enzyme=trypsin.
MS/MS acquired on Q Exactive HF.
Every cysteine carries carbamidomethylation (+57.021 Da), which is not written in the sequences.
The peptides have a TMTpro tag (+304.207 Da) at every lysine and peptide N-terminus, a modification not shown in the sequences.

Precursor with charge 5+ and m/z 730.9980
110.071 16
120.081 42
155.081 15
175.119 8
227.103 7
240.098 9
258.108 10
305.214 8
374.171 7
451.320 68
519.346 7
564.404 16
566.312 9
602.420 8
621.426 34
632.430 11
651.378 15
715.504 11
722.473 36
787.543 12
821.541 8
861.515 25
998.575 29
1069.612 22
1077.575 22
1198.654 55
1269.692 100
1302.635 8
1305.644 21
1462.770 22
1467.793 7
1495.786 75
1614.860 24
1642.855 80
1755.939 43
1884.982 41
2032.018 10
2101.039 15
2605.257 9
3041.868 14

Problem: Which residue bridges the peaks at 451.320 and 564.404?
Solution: The distance between the peaks is 113.084, which fits the residue mass of leucine or isoleucine (L/I), 113.084.

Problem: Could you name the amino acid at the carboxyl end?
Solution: K, lysine.

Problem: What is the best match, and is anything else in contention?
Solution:
- QFAPIHAEAPEFIEM[Oxidation]SVEQEILVTGIK | 99%

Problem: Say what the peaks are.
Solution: 110.071 = immonium H, 120.081 = immonium F, 227.103 = int(PE), 240.098 = int(EQ-H2O), 258.108 = int(EQ), 305.214 = whole tag, 374.171 = int(PEF), 451.320 = y1, 564.404 = y2, 621.426 = y3, 651.378 = b3, 722.473 = y4, 821.541 = y5, 861.515 = b5, 998.575 = b6, 1069.612 = b7, 1198.654 = b8, 1269.692 = b9, 1302.635 = b20++, 1467.793 = a11, 1495.786 = b11, 1614.860 = a12, 1642.855 = b12, 1755.939 = b13, 1884.982 = b14, 2032.018 = b15, 2101.039 = b16-H2O

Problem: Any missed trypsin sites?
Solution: No missed sites.